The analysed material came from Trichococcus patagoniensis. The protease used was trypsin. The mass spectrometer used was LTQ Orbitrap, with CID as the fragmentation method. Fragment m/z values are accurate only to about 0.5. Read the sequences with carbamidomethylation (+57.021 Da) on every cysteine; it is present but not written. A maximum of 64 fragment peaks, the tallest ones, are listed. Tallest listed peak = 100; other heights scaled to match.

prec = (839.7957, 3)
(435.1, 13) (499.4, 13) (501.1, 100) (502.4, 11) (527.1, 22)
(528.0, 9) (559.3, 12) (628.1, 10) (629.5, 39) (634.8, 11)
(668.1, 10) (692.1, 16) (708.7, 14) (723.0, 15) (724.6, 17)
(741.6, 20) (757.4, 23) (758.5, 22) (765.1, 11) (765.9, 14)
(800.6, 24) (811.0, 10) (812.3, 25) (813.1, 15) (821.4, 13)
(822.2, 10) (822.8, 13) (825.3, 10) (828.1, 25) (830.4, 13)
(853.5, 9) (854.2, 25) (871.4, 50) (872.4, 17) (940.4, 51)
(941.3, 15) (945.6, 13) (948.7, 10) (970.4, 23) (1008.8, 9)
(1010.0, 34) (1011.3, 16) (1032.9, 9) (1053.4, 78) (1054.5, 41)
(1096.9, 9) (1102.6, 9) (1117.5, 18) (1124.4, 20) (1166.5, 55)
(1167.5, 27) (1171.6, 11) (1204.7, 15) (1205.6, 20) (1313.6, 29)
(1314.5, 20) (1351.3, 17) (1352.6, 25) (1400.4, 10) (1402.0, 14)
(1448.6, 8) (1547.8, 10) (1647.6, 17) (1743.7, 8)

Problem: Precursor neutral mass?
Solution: Computed: 2516.365 Da. Method: (m/z − 1.00728) × 3.

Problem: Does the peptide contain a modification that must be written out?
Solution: No, nothing to report.

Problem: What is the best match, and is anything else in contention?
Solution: IRNDELAQIIFSFVNQKPGTAR, very strong, 99%

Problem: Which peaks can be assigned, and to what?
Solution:
- y(5), 501.1
- b(9), 1053.4
- b(10), 1166.5
- b(8), 940.4
- y(8), 871.4
- b(9) M+1, 1054.5
- y(6), 629.5
- y(18)++, 1010.0
- b(11), 1313.6
- b(10) M+1, 1167.5
- b(7), 812.3
- y(7), 757.4
- y(9), 970.4
- b(9)++, 527.1
- b(11) M+1, 1314.5
- y(20)++, 1124.4
- y(10), 1117.5
- y(8) M+1, 872.4
- b(8) M+1, 941.3
- y(11), 1204.7
- y(17)++, 945.6
- y(10)++, 559.3
- b(13), 1547.8
- b(5), 628.1
- y(15)++, 853.5

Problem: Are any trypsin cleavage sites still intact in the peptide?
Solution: 1 found, after R2.